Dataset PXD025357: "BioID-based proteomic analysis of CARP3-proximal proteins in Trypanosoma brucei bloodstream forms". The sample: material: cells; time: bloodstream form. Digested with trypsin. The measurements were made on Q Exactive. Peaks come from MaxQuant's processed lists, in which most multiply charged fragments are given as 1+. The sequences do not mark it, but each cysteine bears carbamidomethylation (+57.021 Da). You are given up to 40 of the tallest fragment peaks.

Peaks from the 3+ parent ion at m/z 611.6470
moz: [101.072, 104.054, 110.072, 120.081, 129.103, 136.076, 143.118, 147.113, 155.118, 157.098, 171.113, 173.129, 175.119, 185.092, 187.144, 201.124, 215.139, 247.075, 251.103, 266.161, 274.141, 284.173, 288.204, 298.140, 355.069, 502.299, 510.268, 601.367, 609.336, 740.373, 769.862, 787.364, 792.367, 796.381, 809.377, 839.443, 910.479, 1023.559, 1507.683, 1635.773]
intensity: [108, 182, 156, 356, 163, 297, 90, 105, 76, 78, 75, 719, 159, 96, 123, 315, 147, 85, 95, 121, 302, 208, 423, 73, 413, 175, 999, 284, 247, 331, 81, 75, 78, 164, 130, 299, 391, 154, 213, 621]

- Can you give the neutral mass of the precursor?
  With 1.00728 as the proton mass, (m/z − 1.00728) × 3 = 1831.919 Da.

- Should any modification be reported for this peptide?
  No modification to report.

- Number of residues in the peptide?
  It has 16 residues.

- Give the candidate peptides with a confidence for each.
  LSDMLSYLAVMVPEHK
Confidence: 0.99

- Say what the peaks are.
  104.054 imm M, 110.072 imm H, 129.103 y1-H2O, 136.076 imm Y, 143.118 internal-AV-CO, 147.113 y1, 171.113 internal-AV, 173.129 a2, 201.124 b2, 247.075 internal-DM, 251.103 internal-SY, 266.161 y2-H2O, 284.173 y2, 298.140 b3-H2O, 510.268 y4, 609.336 y5, 740.373 y6, 792.367 b7-H2O, 839.443 y7, 910.479 y8, 1023.559 y9